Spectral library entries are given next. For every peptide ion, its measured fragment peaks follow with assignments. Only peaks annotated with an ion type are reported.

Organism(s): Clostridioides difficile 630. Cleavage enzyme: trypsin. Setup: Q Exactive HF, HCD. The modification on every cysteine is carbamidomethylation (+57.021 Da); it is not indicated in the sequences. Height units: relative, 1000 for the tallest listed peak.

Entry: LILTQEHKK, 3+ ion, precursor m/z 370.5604
101.072   54 Q immonium,
110.071   106 H immonium,
129.102   348 y1-H2O,
130.087   129 y1-NH3,
147.113   159 y1,
187.144   184 int. LT-CO,
197.129   23 int. LT-H2O,
199.181   1000 a2,
215.139   96 int. LT,
227.176   148 b2,
230.114   28 int. TQ,
257.196   24 y2-H2O,
266.161   137 int. HK,
267.109   27 int. EH,
275.207   105 y2,
326.183   31 y5-H2O++,
326.675   61 y5-NH3++,
376.707   106 y6-H2O++,
377.201   26 y6-NH3++,
385.711   275 y6++,
412.267   187 y3,
433.250   89 y7-H2O++,
442.252   248 y7++,
496.218   77 int. TQEH,
523.301   23 y4-H2O,
541.307   102 y4,
651.357   86 y5-H2O,
652.343   133 y5-NH3,
669.366   197 y5,
752.410   60 y6-H2O,
770.416   544 y6,
883.500   79 y7
How sure: secure

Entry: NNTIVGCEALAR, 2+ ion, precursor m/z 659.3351
175.119   132 y1,
187.144   46 int. TI-CO,
197.129   19 int. TI-H2O,
212.067   140 b2-NH3,
215.139   36 int. TI,
229.094   433 b2,
246.156   46 y2,
312.130   405 b3-H2O,
330.142   180 b3,
359.240   20 y3,
418.138   19 int. GCEA,
425.217   122 b4-H2O,
430.277   82 y4,
443.225   19 b4,
559.319   43 y5,
719.351   87 y6,
759.346   16 b7,
776.372   756 y7,
875.441   1000 y8,
988.525   380 y9,
1089.573   176 y10
How sure: secure

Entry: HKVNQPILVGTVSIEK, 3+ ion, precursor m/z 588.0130
110.072   357 H immonium,
129.103   584 y1-H2O,
130.087   371 y1-NH3,
147.113   498 y1,
183.150   660 int. PI-CO,
185.165   268 int. LV-CO,
211.144   275 int. PI,
213.160   75 int. LV,
258.145   266 y2-H2O,
266.160   117 b2,
276.157   245 y2,
338.699   305 y6++,
344.186   225 b6-NH3++,
352.696   760 b6++,
389.238   72 y3,
400.724   217 b7-NH3++,
409.238   412 b7++,
452.286   67 int. QPIL,
458.257   75 y4-H2O,
465.782   127 b8++,
476.272   421 y4,
590.303   155 b5-NH3,
607.331   488 b5,
676.389   210 y6,
733.409   1000 y7,
832.479   806 y8,
930.546   128 b8,
945.563   964 y9
How sure: secure